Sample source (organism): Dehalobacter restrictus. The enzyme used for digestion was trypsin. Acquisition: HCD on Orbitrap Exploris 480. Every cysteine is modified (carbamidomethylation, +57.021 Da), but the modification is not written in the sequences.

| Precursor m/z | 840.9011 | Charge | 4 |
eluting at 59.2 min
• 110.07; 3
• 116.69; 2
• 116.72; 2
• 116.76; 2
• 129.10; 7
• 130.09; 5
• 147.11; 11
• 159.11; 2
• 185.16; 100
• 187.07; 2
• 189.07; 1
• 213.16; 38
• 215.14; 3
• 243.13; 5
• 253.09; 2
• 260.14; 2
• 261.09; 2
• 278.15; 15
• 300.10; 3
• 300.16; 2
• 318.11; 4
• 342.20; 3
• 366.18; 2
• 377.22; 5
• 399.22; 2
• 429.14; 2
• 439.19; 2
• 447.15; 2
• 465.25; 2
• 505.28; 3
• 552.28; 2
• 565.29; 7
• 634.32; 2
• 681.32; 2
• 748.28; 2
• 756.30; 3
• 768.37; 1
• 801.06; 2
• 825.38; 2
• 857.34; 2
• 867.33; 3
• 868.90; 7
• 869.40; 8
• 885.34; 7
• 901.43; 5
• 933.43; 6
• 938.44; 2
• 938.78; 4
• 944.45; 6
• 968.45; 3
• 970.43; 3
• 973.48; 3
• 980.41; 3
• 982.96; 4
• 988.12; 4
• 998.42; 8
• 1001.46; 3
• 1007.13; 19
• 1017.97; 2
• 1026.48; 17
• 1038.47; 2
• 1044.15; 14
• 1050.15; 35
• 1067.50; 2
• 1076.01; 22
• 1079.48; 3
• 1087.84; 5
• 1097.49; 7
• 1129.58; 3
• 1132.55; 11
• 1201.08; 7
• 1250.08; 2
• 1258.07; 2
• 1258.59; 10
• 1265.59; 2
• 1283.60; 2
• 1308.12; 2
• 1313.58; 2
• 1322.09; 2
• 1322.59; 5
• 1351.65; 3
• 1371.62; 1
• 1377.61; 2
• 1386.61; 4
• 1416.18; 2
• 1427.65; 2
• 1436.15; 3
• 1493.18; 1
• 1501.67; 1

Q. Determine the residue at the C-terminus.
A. Lysine, i.e. K.

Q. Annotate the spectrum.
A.
110.07  immonium H
129.10  y1-H2O
130.09  y1-NH3
147.11  y1
185.16  a2
187.07  internal-EG
189.07  internal-GM
213.16  b2
215.14  internal-IE-CO
243.13  internal-IE
253.09  internal-DH
260.14  y2-H2O
261.09  internal-ME
278.15  y2
300.10  internal-EGM-H2O
300.16  internal-IEG
318.11  internal-EGM
342.20  b3
366.18  internal-DHI
377.22  y3
399.22  b4
439.19  internal-SVDH
447.15  internal-EGME
465.25  internal-VDHI
505.28  y4
565.29  y9²⁺
634.32  y5
768.37  y12²⁺
801.06  y20³⁺
825.38  y13²⁺
868.90  y14²⁺
869.40  y14²⁺ 13C
901.43  y23³⁺
933.43  y15²⁺
944.45  y24³⁺
973.48  y8
982.96  y16²⁺
988.12  y25³⁺
1007.13  y26³⁺
1017.97  y17-NH3²⁺
1026.48  y17²⁺
1050.15  y27³⁺
1067.50  y18-NH3²⁺
1076.01  y18²⁺
1079.48  b10-H2O
1087.84  y28³⁺
1097.49  b10
1129.58  y9
1132.55  y19²⁺
1201.08  y20²⁺
1250.08  y21-NH3²⁺
1258.59  y21²⁺
1308.12  y22²⁺
1351.65  y23²⁺
1416.18  y24²⁺
1501.67  y26-NH3²⁺

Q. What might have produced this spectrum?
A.
- VIEGMESVDHIVSVESNYQDRPNQEQVMK (confidence 0.99)